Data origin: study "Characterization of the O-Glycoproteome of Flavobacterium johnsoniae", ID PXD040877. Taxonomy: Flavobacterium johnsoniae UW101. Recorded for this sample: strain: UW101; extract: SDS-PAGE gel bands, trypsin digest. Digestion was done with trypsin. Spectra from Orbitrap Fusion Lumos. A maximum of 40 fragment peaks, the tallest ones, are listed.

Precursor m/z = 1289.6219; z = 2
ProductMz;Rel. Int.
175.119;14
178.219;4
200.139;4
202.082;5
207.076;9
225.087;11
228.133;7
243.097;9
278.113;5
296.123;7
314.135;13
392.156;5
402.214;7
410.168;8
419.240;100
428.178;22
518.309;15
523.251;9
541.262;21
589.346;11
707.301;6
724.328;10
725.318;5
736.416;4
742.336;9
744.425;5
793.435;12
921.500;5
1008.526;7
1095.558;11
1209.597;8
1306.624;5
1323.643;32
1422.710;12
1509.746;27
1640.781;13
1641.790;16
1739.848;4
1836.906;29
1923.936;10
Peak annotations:
y_1 +R: 175.12
y_3 +PF: 419.24
y_4 +V: 518.31
y_5 +A: 589.35
y_6 +F: 736.42
y_7 +G: 793.44
y_8 +Q: 921.50
y_9 +S: 1008.53
y_10 +S: 1095.56
y_11 +N: 1209.60
y_12 +N: 1323.64
y_13 +V: 1422.71
y_14 +S: 1509.75
y_15 +M: 1640.78
y_16 +V: 1739.85
y_17 +P: 1836.91
y_18 +S: 1923.94
b_2 +[Acetyl]-EA: 243.10
b_3 +A: 314.14
b_4 +N: 428.18
b_5 +L: 541.26
b_7 +NS: 742.34
y_3-NH3: 402.21
y_12-NH3: 1306.62
b_2-H2O: 225.09
b_3-H2O: 296.12
b_4-H2O: 410.17
b_5-H2O: 523.25
b_7-H2O: 724.33
internal-NL-CO: 200.14
internal-NS: 202.08
internal-NL: 228.13
y_15 iso1: 1641.79
Top hit: [Acetyl]-EAANLNSPVMSVNNSSQGFAVPFR [likely, 80%]